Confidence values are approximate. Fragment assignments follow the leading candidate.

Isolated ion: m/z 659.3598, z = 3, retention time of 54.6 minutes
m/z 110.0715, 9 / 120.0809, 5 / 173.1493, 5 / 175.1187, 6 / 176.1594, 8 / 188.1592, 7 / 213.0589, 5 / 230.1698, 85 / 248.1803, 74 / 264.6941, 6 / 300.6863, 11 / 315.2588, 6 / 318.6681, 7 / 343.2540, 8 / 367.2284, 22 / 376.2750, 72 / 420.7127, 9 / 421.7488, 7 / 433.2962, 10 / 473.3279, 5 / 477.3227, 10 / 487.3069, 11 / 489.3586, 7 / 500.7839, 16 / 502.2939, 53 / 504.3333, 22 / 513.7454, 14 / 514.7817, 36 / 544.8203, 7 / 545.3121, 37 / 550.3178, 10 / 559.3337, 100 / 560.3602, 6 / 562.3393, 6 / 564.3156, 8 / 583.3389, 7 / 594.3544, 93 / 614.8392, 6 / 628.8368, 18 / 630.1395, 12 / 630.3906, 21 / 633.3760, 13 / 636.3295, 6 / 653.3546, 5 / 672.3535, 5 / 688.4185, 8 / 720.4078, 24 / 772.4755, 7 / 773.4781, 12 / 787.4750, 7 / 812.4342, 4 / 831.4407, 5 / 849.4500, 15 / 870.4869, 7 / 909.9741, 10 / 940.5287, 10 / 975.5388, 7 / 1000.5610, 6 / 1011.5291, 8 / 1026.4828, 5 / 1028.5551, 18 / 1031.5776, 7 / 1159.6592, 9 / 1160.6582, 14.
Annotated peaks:
ion	m/z
intact tag	230.1698
y1	376.2750
b7++	514.7817
y4	720.4078
y2	504.3333
b9++	628.8368
b7	1028.5551
y5	849.4500
y3	633.3760
b3++	300.6863
y2-NH3	487.3069
b8++	564.3156
b7-NH3	1011.5291
b3-NH3	583.3389
b5++	421.7488
a7	1000.5610
y5-H2O	831.4407
p-H2O+++	653.3546
b10++	672.3535
Possible sequences: {"[TMT6plex]-VRDLEGEVESEQK[TMT6plex]": 0.99}
Modified residues: a TMT 6/10/11-plex tag on the N-terminus and a TMT 6/10/11-plex tag on K13; Elemental formula: C78[13C]8H144N20[15N]2O30; Calculated monoisotopic mass: 1975.0628 Da; Mass error: -2.6 ppm; Residues whose order the peaks leave open: V1-D3, L4-E5, G6-E7

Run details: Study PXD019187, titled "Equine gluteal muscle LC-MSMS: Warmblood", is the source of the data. Organism of origin: Equus caballus. Snap-frozen gluteal muscle in RIPA buffer; FASP trypsin digest; C18 desalting; TMT10 labelling, pooled; OFFGEL fractionation into 12 fractions; EASY-nLC 1200 C18 nano-LC; Q Exactive HF-X, top 20 HCD. Experimental condition: strain: Warmblood; material: gluteus medius muscle; mixed groups: myofibrillar myopathy and control horses in one TMT10 set; extract: RIPA buffer protein extract, tryptic peptides. Digestion: trypsin.